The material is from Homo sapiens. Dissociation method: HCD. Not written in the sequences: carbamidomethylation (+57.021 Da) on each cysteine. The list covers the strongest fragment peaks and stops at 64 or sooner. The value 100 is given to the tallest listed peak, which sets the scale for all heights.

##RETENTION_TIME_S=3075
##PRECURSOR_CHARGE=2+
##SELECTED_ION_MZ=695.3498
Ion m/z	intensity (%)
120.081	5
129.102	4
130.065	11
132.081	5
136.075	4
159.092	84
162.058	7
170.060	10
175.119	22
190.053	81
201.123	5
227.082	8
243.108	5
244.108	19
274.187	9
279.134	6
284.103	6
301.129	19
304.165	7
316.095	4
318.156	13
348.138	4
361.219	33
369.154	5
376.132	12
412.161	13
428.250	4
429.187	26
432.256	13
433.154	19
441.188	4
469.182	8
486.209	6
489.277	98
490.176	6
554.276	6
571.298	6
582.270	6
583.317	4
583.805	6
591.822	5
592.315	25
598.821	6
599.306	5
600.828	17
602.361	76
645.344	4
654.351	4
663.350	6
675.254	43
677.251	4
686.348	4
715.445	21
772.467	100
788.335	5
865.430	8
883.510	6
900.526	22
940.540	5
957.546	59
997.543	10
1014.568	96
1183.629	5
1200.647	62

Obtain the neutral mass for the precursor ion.
The expression (m/z − 1.00728) × 2 evaluates to 1388.685 Da.

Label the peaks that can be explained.
- 175.12: y1
- 274.19: y2
- 361.22: y3
- 432.26: y4
- 489.28: y5
- 602.36: y6
- 715.45: y7
- 772.47: y8
- 900.53: y9
- 957.55: y10
- 1014.57: y11
- 1200.65: y12
- 600.83: y12++
- 190.05: b1
- 376.13: b2
- 433.15: b3
- 490.18: b4
- 675.25: b6
- 788.34: b7
- 997.54: y11-NH3
- 1183.63: y12-NH3
- 591.82: y12-H2O++
- 592.32: y12-NH3++
- 369.15: b3-CH4SO
- 162.06: a1
- 348.14: a2
- 663.35: precursor-CH4SO++
- 686.35: precursor-H2O++
- 243.11: internal GGQ
- 244.11: internal WG
- 301.13: internal WGG
- 429.19: internal WGGQ
- 159.09: immonium W

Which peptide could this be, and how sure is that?
(+42.01)-M(+15.99)WGGQGLLGASVR
Confidence: 99%

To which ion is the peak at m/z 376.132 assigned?
The ion b2 accounts for m/z 376.132: the first 2 residues (MW), charge 1+.